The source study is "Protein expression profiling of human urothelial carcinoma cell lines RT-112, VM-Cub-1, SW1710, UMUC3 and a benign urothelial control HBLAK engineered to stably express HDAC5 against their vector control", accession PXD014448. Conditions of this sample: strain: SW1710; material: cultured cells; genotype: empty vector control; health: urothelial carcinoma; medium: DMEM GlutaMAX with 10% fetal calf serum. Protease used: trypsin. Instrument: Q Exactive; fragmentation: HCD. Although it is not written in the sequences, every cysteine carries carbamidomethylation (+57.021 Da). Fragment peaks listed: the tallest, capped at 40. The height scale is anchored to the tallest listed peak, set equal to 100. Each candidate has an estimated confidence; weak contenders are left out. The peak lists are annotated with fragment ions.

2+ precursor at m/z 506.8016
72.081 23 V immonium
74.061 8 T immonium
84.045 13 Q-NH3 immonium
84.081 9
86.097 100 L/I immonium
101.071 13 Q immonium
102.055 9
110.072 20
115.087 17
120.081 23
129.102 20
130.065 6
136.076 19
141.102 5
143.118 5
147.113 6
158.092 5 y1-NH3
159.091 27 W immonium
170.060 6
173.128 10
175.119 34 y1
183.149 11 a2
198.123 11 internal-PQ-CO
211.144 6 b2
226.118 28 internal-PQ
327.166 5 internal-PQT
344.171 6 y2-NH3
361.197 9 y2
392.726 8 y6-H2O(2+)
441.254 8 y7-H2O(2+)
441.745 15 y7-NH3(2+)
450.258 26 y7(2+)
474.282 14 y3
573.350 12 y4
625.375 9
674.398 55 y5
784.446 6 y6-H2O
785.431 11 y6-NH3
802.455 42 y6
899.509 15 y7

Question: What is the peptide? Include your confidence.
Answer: IPQTVLWR (0.99)

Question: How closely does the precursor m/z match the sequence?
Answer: Expected m/z 506.8006; deviation +2.1 ppm.

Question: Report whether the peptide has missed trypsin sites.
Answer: No, none.